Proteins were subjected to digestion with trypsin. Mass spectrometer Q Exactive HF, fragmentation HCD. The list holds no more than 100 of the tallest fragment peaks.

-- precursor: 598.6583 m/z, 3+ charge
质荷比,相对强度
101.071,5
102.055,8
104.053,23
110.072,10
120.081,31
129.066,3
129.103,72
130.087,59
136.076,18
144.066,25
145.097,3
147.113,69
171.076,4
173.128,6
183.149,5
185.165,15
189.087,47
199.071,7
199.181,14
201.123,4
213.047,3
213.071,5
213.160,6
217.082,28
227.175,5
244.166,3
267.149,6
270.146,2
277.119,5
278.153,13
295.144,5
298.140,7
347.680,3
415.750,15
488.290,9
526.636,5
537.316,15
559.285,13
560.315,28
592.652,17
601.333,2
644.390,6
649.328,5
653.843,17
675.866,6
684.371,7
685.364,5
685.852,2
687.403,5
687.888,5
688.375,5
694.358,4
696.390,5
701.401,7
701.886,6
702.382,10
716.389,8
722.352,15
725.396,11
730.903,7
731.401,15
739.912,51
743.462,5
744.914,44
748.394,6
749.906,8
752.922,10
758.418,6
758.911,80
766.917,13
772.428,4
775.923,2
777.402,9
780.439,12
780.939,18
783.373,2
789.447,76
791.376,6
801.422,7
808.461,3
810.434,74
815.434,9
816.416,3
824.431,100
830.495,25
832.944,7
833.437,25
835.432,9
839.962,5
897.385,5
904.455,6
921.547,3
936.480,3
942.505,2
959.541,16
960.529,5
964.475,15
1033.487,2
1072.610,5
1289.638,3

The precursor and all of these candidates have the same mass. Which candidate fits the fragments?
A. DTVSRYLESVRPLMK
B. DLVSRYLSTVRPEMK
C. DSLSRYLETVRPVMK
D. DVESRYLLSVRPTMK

Chosen: A (DTVSRYLESVRPLMK). Matched b and y ions stand at 21 for A, 5 for B, 15 for C and 5 for D.

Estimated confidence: high
Marked peaks:
- 102.055: Imm-E
- 104.053: Imm-M
- 129.103: y1-18
- 130.087: y1-17
- 136.076: Imm-Y
- 147.113: y1
- 173.128: TV-28 internal
- 189.087: a2
- 199.071: b2-18
- 201.123: TV internal
- 217.082: b2
- 278.153: y2
- 298.140: b3-18
- 415.750: y7(2+)
- 488.290: y4
- 526.636: y13(3+)
- 559.285: b5
- 560.315: y14(3+)
- 592.652: precursor-18(3+)
- 644.390: y5
- 653.843: b11(2+)
- 687.888: y11-17(2+)
- 694.358: a6
- 696.390: y11(2+)
- 722.352: b6
- 730.903: y12-18(2+)
- 731.401: y12-17(2+)
- 739.912: y12(2+)
- 743.462: y6
- 749.906: b13-18(2+)
- 758.911: b13(2+)
- 780.439: y13-18(2+)
- 780.939: y13-17(2+)
- 789.447: y13(2+)
- 815.434: b14-18(2+)
- 824.431: b14(2+)
- 830.495: y7
- 835.432: b7
- 839.962: y14(2+)
- 936.480: a8
- 942.505: y8-17
- 959.541: y8
- 964.475: b8
- 1033.487: b9-18
- 1072.610: y9
- 1289.638: b11-17